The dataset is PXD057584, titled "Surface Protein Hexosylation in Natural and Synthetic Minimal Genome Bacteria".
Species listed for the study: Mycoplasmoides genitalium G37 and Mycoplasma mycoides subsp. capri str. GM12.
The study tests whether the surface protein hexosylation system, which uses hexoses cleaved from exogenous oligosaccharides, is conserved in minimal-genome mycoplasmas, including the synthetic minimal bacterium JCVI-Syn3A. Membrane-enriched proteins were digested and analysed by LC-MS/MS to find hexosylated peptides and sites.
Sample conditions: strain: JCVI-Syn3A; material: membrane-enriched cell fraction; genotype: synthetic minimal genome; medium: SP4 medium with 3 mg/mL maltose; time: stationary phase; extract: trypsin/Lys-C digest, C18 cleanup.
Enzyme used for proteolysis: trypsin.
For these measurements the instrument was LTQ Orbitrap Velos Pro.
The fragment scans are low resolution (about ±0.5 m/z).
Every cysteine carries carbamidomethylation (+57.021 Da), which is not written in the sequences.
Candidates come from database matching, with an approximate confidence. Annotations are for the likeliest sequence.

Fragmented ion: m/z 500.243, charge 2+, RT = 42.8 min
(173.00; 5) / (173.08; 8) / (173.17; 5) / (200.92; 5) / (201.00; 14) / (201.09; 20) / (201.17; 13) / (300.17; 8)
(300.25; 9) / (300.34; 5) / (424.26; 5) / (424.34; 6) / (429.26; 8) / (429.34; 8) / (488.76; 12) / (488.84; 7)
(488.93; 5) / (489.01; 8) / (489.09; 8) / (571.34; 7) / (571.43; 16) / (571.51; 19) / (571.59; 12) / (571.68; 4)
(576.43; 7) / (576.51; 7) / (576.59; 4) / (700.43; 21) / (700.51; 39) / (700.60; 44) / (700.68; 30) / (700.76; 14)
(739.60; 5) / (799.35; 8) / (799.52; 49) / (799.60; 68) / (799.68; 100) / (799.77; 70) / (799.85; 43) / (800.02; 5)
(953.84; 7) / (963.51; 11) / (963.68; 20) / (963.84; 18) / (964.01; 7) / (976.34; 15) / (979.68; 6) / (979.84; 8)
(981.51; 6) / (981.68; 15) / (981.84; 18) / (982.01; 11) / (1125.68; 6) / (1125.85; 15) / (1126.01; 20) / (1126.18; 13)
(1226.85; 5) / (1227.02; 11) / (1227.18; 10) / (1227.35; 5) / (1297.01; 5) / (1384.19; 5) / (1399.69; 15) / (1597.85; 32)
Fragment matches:
* 173.08 = a2+
* 201.09 = b2+
* 300.25 = b3+
* 424.34 = y3+
* 429.34 = b4+
* 571.51 = y4+
* 576.51 = b5+
* 700.60 = y5+
* 739.60 = b6+
* 799.68 = y6+
Best hit: AEVEFYNK (0.90)
Modified residues: none | Molecular formula: C46H66N10O15 | Theoretical neutral mass: 998.4709 Da | Intensity explained: 22% | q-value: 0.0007 | Observed mass: 998.471 Da